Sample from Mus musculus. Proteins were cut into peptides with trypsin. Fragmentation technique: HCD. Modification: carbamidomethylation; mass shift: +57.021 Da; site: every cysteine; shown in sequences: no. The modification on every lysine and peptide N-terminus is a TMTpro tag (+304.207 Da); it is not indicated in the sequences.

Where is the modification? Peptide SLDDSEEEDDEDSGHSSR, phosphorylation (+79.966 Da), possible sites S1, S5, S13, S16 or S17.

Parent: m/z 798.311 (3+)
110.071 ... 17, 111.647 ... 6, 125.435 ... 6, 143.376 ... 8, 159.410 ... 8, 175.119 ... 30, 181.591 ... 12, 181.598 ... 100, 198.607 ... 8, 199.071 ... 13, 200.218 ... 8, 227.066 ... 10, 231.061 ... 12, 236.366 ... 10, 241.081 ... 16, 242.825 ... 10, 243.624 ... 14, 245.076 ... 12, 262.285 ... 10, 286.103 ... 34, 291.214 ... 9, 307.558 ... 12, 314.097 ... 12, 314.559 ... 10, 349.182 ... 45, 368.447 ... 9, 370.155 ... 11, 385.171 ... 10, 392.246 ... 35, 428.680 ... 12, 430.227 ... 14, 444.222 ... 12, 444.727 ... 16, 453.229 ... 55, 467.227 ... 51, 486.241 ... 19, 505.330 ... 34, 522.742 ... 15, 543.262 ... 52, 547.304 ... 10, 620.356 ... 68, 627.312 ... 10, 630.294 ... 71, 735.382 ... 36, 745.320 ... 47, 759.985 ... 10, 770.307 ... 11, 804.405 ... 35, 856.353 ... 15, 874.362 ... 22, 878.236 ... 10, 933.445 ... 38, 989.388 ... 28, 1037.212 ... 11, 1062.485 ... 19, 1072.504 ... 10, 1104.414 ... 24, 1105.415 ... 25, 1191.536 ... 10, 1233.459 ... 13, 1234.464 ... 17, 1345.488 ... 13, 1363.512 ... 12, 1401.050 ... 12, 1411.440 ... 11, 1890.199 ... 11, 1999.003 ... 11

The modification is assigned to S5: SLDDS(ph)EEEDDEDSGHSSR. S5 accounts for b_1 at 392.246, b_3 at 620.356 and b_4 at 735.382, which S1 cannot do. The evidence from y_6 at 630.294, y_7 at 745.320 and y_9 at 989.388 fits S5 and not S13. Judged by y_5 at 543.262, y_6 at 630.294 and y_7 at 745.320, the fit is to S5 and not to S16.

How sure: 99%
What each peak is: {"175.119": "y_1", "349.182": "y_3", "486.241": "y_4", "243.624": "y_4^2", "543.262": "y_5", "630.294": "y_6", "745.320": "y_7", "874.362": "y_8", "989.388": "y_9", "1104.414": "y_10", "1233.459": "y_11", "392.246": "b_1", "505.330": "b_2", "620.356": "b_3", "735.382": "b_4", "856.353": "y_8-18", "428.680": "y_8-18^2", "804.405": "b_5-98", "933.445": "b_6-98", "1062.485": "b_7-98", "1191.536": "b_8-98", "227.066": "internal ED-18", "231.061": "internal DD", "245.076": "internal ED", "110.071": "H immonium", "1105.415": "y_10+i", "1234.464": "y_11+i"}